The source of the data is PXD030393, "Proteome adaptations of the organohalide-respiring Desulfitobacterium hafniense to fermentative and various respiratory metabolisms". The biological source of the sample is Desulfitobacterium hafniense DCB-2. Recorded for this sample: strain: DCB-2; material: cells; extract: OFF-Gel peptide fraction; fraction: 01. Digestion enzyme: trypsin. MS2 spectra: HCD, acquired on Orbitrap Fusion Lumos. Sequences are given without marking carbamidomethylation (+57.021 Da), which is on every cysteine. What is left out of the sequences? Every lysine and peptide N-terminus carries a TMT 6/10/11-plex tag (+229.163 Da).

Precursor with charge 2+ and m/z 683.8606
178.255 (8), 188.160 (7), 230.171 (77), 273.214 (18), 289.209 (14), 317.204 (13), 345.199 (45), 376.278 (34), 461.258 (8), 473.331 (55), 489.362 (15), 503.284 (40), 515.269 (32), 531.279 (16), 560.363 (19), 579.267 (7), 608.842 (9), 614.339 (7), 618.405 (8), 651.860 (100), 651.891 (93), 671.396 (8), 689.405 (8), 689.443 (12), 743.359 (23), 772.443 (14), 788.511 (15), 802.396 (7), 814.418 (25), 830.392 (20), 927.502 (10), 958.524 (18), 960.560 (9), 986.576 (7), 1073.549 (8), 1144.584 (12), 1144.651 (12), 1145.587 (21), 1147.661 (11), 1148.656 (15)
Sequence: DWM(ox)ESPK
Probability correct: 99%
Chemical formula: C55[13C]8H97N11[15N]2O18S | Precursor error: +4.5 ppm | Matched intensity: 56% | Cleavages seen: 6 of 6 | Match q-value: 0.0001 | Protein match: Precorrin-6x reductase (Dhaf_1301, B8G239) | Protein positions: 141-147 | Neutral mass: 1365.707 Da
Ions assigned:
178.255 8 none
188.160 7 none
230.171 77 whole tag
273.214 18 none
289.209 14 none
317.204 13 a1
345.199 45 b1
376.278 34 y1
461.258 8 none
473.331 55 y2
489.362 15 none
503.284 40 a2
515.269 32 none
531.279 16 b2
560.363 19 y3
579.267 7 none
608.842 9 none
614.339 7 none
618.405 8 none
651.860 100 prec-CH4SO^2
651.891 93 none
671.396 8 y4-H2O
689.405 8 y4
689.443 12 none
743.359 23 b4-CH4SO
772.443 14 y5-CH4SO
788.511 15 none
802.396 7 none
814.418 25 none
830.392 20 b5-CH4SO
927.502 10 none
958.524 18 y6-CH4SO
960.560 9 none
986.576 7 none
1073.549 8 none
1144.584 12 none
1144.651 12 none
1145.587 21 none
1147.661 11 none
1148.656 15 none
Probably co-isolated: SM(ox)DVAEIK [z=2] - y2 489.362, b3 579.267, y3 618.405, y4 689.443, y5 788.511